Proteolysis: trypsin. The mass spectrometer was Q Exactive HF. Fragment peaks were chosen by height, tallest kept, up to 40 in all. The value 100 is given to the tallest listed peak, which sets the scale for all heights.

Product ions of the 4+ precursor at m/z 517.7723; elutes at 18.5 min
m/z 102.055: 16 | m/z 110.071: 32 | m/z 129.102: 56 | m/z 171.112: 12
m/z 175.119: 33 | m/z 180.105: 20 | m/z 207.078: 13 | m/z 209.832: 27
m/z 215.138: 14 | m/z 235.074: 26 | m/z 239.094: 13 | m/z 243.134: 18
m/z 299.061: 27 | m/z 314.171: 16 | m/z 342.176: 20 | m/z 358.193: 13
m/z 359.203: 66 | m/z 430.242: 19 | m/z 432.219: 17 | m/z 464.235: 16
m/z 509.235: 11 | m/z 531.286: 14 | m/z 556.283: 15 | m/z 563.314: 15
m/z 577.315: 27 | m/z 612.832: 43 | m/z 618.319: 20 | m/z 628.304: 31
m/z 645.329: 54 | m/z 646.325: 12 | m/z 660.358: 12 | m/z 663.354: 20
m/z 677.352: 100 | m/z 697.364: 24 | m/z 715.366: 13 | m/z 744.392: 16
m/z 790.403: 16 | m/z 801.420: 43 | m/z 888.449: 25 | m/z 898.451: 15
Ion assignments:
175.119 → y1
359.203 → y3
180.105 → y3++
430.242 → y4
618.319 → y6
715.366 → y7
358.193 → y7++
243.134 → b2
314.171 → b3
577.315 → b11++
612.832 → b12++
677.352 → b13++
342.176 → y3-NH3
697.364 → y7-H2O
215.138 → a2
102.055 → imm(E)
110.071 → imm(H)
First choice: LEALHHRPAGAAEPTSAPSR
Confidence: probable
Formula: C88H142N30O28; Theoretical neutral mass: 2067.0610 Da; Precursor error: -0.4 ppm; Bonds covered: 9 of 19; Precursor neutral mass: 2067.060 Da
Probably co-isolated: M[Oxidation]SGVNVQER [z=2] - b2 235.074, y3 432.219, y4 531.286, y5 645.329, y7 801.420, y8 888.449